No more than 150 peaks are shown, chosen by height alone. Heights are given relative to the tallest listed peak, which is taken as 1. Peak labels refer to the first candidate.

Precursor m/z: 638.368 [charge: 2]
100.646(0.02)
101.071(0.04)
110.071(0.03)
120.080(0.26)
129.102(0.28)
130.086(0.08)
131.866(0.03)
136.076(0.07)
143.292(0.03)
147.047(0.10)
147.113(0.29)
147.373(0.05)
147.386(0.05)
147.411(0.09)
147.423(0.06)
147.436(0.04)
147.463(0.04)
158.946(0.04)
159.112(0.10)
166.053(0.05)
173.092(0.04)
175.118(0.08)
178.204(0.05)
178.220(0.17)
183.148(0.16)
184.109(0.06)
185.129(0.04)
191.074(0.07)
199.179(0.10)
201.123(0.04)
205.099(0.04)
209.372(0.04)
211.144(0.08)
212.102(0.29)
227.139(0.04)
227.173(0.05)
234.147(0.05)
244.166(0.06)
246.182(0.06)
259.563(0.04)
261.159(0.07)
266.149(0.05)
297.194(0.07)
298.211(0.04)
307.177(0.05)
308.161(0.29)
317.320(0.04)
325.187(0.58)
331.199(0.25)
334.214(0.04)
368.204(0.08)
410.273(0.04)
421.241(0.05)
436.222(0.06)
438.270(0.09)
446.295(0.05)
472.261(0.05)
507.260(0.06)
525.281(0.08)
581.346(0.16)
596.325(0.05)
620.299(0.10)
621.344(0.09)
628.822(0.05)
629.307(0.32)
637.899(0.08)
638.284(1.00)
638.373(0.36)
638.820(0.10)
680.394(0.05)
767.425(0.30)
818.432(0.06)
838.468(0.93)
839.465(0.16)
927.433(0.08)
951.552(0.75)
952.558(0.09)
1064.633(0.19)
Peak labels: 120.080 Imm-F, 129.102 y1-H2O, 130.086 y1-NH3, 147.113 y1, 183.148 int PL-CO, 184.109 a2, 185.129 int IA, 199.179 int LI-CO, 201.123 int SL, 211.144 int PL, 212.102 b2, 227.173 int LI, 246.182 y2, 297.194 a3, 298.211 int LIA, 307.177 b3-H2O, 308.161 b3-NH3, 325.187 b3, 410.273 a4, 421.241 b4-NH3, 438.270 b4, 446.295 y4, 581.346 y11++, 638.373 precursor++, 680.394 y6, 767.425 y7, 838.468 y8, 839.465 y8 isotope, 951.552 y9, 952.558 y9 isotope, 1064.633 y10
Leading candidate: NPLIASSFSLVK
Certainty: 0.99
Mods: none
Chemical formula: C59H98N14O17
Calculated mass: 1274.7234 Da
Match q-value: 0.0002

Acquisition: The sample: run type: standard; material: synthetic tryptic peptide pool. Spectra from Orbitrap Fusion ETD, fragmentation method HCD. Sample: chemically synthesised peptides.